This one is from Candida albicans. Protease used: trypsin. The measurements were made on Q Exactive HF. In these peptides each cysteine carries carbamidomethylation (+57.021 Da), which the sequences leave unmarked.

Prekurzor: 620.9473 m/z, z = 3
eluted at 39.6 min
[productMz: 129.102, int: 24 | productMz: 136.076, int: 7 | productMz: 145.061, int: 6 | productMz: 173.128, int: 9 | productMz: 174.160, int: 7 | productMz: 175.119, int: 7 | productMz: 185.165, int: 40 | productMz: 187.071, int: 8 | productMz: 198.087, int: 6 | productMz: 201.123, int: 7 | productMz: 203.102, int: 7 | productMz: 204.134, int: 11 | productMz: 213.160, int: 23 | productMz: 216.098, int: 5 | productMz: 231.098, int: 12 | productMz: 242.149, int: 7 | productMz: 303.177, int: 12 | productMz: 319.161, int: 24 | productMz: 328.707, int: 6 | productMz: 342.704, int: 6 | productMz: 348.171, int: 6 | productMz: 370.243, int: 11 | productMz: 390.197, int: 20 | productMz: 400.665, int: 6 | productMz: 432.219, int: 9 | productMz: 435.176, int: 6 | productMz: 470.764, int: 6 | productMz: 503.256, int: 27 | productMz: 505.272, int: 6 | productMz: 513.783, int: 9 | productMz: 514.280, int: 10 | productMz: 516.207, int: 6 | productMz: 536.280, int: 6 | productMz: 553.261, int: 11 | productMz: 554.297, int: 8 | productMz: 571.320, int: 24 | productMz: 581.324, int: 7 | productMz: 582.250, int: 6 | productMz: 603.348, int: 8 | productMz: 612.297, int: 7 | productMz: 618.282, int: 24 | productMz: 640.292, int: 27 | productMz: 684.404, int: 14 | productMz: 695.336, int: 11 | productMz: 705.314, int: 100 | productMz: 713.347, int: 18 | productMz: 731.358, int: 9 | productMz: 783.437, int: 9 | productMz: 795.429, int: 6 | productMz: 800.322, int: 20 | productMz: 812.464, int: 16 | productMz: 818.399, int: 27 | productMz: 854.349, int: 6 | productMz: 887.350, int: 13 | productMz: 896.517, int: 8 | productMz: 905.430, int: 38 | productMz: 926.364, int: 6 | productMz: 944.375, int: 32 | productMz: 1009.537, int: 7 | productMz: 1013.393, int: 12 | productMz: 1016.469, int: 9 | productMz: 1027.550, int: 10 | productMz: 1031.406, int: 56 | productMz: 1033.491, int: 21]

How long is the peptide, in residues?
Number of residues: 19.

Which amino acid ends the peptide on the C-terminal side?
Residue: lysine (K).

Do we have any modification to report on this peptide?
Yep: deamidation on N17.

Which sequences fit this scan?
IVGESGSTVSGSCSYAN[Deamidated]GK
Reliability: 99%

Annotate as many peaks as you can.
1031.406 y10, 185.165 a2, 944.375 y9, 640.292 y6, 319.161 y3, 129.102 y1-H2O, 213.160 b2, 390.197 y4, 800.322 y7, 713.347 b8-H2O, 887.350 y8, 1013.393 y10-H2O, 553.261 y5, 204.134 y2, 731.358 b8, 136.076 immonium Y, 612.297 b7-H2O, 400.665 y7++, 926.364 y9-H2O, 435.176 y8-H2O++, 516.207 y10++

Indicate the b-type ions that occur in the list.
b2 and b8.

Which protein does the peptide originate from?
Secreted beta-glucosidase SUN41 (SUN41, Q59NP5), residues 376 to 394.

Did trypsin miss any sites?
No missed sites.

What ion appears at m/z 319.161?
The annotation at m/z 319.161 is y3, which stands for the last 3 residues (NGK), charge 1+.